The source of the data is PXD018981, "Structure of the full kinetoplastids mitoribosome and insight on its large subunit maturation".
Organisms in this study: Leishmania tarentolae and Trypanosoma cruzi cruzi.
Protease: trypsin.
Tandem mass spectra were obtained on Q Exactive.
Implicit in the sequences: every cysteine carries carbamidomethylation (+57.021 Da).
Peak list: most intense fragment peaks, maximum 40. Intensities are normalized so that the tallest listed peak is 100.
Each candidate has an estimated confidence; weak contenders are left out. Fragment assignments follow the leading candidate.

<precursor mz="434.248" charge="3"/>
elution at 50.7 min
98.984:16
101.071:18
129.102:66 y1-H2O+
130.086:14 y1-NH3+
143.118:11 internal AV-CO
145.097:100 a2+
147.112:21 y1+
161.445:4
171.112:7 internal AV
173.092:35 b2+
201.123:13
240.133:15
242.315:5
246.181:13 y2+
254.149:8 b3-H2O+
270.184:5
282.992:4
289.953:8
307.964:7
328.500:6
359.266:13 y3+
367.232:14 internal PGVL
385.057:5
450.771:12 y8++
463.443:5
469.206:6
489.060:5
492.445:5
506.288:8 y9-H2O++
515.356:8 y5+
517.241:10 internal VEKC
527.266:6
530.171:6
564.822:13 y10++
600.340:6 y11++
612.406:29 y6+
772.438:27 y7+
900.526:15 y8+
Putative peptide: TAVEKCPGVLVK - confident
Formula: C57H101N15O17S; Measured neutral mass: 1299.722 Da